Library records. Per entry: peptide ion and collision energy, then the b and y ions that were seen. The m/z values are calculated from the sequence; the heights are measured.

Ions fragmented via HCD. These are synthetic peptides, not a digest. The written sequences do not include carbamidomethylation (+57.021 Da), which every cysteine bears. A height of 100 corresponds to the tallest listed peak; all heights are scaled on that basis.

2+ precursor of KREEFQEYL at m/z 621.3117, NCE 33
132.102 14 y1
285.203 4 b2
295.165 42 y2
345.682 4 b5++
409.711 11 b6++
414.246 3 b3
474.233 26 b7++
543.289 15 b4
555.764 12 b8++
690.357 16 b5
818.416 34 b6
947.458 100 b7
1110.521 12 b8

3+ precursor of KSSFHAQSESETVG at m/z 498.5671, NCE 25
175.108 13 y2
276.155 1 y3
501.736 3 b9++
545.252 6 b10++
587.294 1 b5
596.267 1 y11++
609.773 29 b11++
658.331 1 b6
660.297 100 b12++
709.831 2 b13++
786.389 1 b7
1002.464 1 b9

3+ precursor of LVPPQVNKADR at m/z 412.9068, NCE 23
175.119 2 y1
213.160 11 b2
415.728 1 y7++
464.254 9 y8++
512.780 100 y9++
562.315 1 y10++
927.501 1 y8

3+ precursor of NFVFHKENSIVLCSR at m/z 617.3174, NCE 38
175.119 28 y1
262.119 36 b2
262.151 10 y2
361.187 24 b3
422.182 29 y3
535.266 72 y4
603.319 11 y10++
634.334 100 y5
671.848 19 y11++
747.418 15 y6
834.450 17 y7
948.493 31 y8
1077.536 38 y9
1205.631 28 y10

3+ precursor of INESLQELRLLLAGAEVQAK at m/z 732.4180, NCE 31
147.113 18 y1
218.150 15 y2
228.134 59 b2
346.208 19 y3
357.177 27 b3
387.211 3 y8++
443.753 3 y9++
444.209 10 b4
445.277 19 y4
542.293 50 b9++
557.293 5 b5
574.320 12 y5
598.835 36 b10++
634.888 17 y12++
645.357 13 y6
655.377 15 b11++
685.352 3 b6
691.430 20 y13++
702.378 82 y7
711.919 4 b12++
747.438 3 b13++
755.951 29 y14++
773.415 68 y8
811.467 10 b15++
814.394 2 b7
819.981 56 y15++
876.523 42 y16++
886.499 53 y9
920.039 74 y17++
925.523 3 b17++
984.560 100 y18++
999.583 7 y10
1041.581 65 y19++
1083.579 12 b9
1196.663 15 b10
1309.747 11 b11
1422.832 3 b12
1493.869 4 b13

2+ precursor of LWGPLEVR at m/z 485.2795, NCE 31
175.119 3 y1
274.187 10 y2
300.171 9 b2
307.187 6 y5++
335.698 1 y6++
357.192 1 b3
403.230 3 y3
428.737 1 y7++
516.314 2 y4
613.367 14 y5
670.388 100 y6
856.468 12 y7

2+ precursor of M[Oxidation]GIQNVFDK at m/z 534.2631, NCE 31
147.113 45 y1
205.064 54 b2
262.140 50 y2
318.148 65 b3
375.693 3 y6++
409.208 68 y3
432.235 5 y7++
446.207 6 b4
508.277 21 y4
560.250 4 b5
622.320 49 y5
659.318 11 b6
750.378 100 y6
806.387 2 b7
863.462 27 y7
920.484 42 y8

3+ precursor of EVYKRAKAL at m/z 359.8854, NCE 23
132.102 13 y1
203.139 3 y2
229.118 1 b2
279.690 4 y5++
343.737 12 y6++
402.271 4 y4
425.269 55 y7++
438.259 4 b7++
473.777 100 b8++
474.803 17 y8++
686.467 1 y6

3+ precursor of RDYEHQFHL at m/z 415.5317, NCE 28
132.102 35 y1
269.161 31 y2
272.135 23 b2
341.177 18 y5++
351.154 31 b5++
405.698 1 y6++
415.183 100 b6++
416.229 34 y3
435.199 31 b3
487.230 3 y7++
488.717 32 b7++
544.288 13 y4
544.743 2 y8++
557.247 21 b8++
564.241 85 b4
681.347 12 y5
701.300 34 b5
829.359 15 b6
976.427 28 b7

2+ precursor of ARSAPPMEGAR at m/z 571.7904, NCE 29
175.119 42 y1
228.146 12 b2
303.178 46 y3
379.187 22 y7++
386.215 9 b4
449.216 13 b9++
563.261 100 y5
711.361 16 b7
757.366 61 y7
840.403 45 b8
897.425 9 b9
915.435 53 y9
968.462 15 b10

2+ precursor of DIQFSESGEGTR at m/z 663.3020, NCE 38
175.119 32 y1
229.118 40 b2
276.167 5 y2
333.188 48 y3
357.177 23 b3
462.231 6 y4
504.245 2 b4
519.252 30 y5
606.284 75 y6
735.327 30 y7
822.359 100 y8
969.427 81 y9
1097.486 18 y10

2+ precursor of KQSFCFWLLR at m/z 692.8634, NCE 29
175.119 15 y1
257.161 4 b2
401.287 5 y3
587.366 7 y4
734.435 11 y5
894.465 19 y6
1041.534 24 y7
1128.566 100 y8
1256.625 52 y9

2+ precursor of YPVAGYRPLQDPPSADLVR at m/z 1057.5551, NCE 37
175.119 14 y1
261.123 6 b2
274.187 2 y2
360.192 2 b3
387.271 22 y3
431.229 2 b4
488.250 3 b5
502.298 1 y4
549.283 1 y10++
573.336 1 y5
651.314 2 b6
660.367 2 y6
757.420 1 y7
807.415 5 b7
842.444 1 y15++
854.473 100 y8
1097.559 3 y10
1145.610 2 b10
1260.637 63 b11
1307.695 3 y12
1727.839 3 b16